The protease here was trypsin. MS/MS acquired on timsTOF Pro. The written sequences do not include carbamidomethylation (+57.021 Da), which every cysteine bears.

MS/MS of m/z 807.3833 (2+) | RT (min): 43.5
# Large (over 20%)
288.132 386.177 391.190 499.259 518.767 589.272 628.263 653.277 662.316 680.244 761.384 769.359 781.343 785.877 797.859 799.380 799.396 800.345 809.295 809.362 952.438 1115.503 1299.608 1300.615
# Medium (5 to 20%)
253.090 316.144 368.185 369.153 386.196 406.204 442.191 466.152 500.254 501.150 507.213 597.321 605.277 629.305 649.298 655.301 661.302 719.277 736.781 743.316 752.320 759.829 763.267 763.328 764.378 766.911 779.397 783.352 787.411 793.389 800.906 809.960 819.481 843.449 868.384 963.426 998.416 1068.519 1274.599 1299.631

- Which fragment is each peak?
    369.153 b3-NH3
  386.177 b3
  391.190 y3
  499.259 b4
  653.277 y5
  662.316 b5
  763.328 y6-H2O
  781.343 y6
  952.438 y7
  1115.503 y8
  1299.631 y10

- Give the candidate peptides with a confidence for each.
    WQAIYK(carb)QFDTDR: 90%

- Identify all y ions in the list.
  y3, y5, y6, y7, y8 and y10.